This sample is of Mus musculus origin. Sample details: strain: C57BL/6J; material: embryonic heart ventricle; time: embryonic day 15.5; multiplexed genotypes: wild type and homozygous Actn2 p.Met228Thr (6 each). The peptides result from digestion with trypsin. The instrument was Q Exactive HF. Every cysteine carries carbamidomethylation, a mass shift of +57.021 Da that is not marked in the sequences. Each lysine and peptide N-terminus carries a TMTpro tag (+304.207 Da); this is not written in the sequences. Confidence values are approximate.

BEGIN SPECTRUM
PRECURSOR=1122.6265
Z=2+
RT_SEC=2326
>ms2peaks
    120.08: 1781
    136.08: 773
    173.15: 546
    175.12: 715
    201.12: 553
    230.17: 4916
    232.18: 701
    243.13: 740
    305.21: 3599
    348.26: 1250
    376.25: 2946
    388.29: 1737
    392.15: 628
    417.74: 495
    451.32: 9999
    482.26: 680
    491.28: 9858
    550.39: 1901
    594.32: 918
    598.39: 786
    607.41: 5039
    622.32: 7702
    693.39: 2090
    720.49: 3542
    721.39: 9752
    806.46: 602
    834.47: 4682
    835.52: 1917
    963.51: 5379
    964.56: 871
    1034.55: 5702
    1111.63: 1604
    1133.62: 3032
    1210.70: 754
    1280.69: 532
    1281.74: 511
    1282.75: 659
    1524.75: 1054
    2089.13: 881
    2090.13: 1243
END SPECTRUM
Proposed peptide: ADMVIEAVFEDLGVK
Conf.: 99%
Mods: only the fixed ones; Monoisotopic mass: 2243.2369 Da; Mass error: +0.7 ppm; Share of listed intensity explained: 86%; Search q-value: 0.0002; Protein: Trifunctional enzyme subunit alpha, mitochondrial (Hadha, Q8BMS1); Location: 441-455; Species: Mus musculus; Observed mass: 2243.238 Da
Interpreted peaks: 451.32 y1; 491.28 b2; 721.39 b4; 622.32 b3; 1034.55 b7; 963.51 b6; 607.41 y3; 834.47 b5; 305.21 cleaved tag; 720.49 y4; 1133.62 b8; 376.25 b1; 693.39 a4; 835.52 y5; 550.39 y2; 120.08 Imm-F; 1111.63 y7; 348.26 a1; 1524.75 b11; 594.32 a3; 964.56 y6; 1210.70 y8; 243.13 int(IE); 1282.75 y9 13C; 392.15 int(FED); 1280.69 b9; 1281.74 y9